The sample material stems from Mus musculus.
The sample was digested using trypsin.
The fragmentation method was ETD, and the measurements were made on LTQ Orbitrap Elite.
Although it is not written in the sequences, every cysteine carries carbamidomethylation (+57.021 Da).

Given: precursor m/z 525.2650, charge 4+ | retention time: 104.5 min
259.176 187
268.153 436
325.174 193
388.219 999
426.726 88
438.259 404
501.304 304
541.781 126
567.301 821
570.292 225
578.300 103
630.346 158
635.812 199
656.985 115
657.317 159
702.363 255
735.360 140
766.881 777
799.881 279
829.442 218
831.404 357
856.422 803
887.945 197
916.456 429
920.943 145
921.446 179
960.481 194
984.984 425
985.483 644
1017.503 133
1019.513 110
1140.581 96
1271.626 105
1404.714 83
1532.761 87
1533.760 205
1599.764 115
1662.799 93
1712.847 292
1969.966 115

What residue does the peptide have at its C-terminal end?
Lysine [K].

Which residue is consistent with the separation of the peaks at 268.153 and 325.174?
The gap comes to 57.021. The residue that fits is glycine (G), residue mass 57.021.

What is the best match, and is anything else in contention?
IQELEAQMGVMREELGHK - 99%

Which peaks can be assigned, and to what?
z2 268.15; z3 325.17; z4 438.26; z5 567.30; z7 2+ 426.73; z9 2+ 541.78; z10 2+ 570.29; z11 2+ 635.81; z13 2+ 735.36; z14 2+ 799.88; z15 2+ 856.42; z16 2+ 920.94; c2 259.18; c3 388.22; c4 501.30; c5 630.35; c7 829.44; c8 960.48; c9 1017.50; c12 2+ 702.36; c13 1532.76; c13 2+ 766.88; c14 2+ 831.40; c15 2+ 887.95; c16 2+ 916.46; c17 2+ 984.98; z10+H 1140.58; z11+H 1271.63; z14+H 1599.76; z15+H 1712.85; z16 2+ isotope 921.45; c17 2+ isotope 985.48

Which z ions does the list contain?
z2, z3, z4, z5, z7, z9, z10, z11, z13, z14, z15 and z16.

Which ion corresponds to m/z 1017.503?
The peak at m/z 1017.503 is assigned to c9, which represents the first 9 residues (IQELEAQMG), charge 1+.